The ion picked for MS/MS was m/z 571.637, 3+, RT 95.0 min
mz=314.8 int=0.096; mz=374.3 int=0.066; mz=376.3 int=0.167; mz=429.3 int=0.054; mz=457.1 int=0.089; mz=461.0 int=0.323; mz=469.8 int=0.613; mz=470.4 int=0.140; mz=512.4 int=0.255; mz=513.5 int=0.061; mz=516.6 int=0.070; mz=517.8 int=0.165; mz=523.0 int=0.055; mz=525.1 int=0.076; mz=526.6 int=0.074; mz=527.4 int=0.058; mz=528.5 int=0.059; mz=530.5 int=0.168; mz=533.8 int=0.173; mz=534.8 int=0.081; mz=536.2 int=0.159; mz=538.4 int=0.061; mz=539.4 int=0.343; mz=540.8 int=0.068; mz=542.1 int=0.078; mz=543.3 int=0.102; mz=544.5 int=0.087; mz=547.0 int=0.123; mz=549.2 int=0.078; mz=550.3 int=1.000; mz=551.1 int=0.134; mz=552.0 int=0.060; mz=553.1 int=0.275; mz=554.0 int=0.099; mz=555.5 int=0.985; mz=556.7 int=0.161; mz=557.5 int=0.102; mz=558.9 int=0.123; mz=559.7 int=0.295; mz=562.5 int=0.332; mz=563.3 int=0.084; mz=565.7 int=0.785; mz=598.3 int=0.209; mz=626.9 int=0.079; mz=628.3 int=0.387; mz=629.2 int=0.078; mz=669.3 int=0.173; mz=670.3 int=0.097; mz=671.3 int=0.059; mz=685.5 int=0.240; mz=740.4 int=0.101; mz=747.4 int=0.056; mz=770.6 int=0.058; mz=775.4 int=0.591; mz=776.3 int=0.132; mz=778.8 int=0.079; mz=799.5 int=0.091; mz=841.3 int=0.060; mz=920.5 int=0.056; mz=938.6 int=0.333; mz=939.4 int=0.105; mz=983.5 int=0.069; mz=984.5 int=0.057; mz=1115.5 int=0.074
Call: [TMT6plex]-LNNGFPTAAHSGAAR, 0.99
Mods: a TMT 6/10/11-plex tag on the N-terminus
Elemental formula: C71[13C]4H118N23[15N]O22
Monoisotopic mass: 1711.8957 Da
Bond coverage: 8 of 14
Source protein: Peroxisomal trans-2-enoyl-CoA reductase (Pecr, Q9WVK3)
Position in protein: 161-175
Protein's organism: Rattus norvegicus
Cleavage: one end was not made by the enzyme
Peak assignments:
314.8: b4++
374.3: y4+
429.3: a2+
469.8: y10++
523.0: b8++
543.3: a3+ or y11++
565.7: p-H2O+++
598.3: y6+
626.9: b10++
628.3: b4+
629.2: b4+ isotope
669.3: y7+
740.4: y8+
747.4: a5+
775.4: b5+
776.3: b5+ isotope
841.3: y9+
920.5: y10-H2O+
938.6: y10+
939.4: y10+ isotope
1115.5: b9+

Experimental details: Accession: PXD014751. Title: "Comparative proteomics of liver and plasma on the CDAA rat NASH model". Organism(s): Rattus norvegicus. Sample conditions: strain: Han Wistar (RjHan:WI); time: 12 weeks on diet; diet: CDAA and CSAA animals mixed in one TMT plex. Digestion enzyme: trypsin. Run on Orbitrap Fusion Lumos, fragmented with CID. Fragment masses are of low resolution, good to about 0.5 m/z.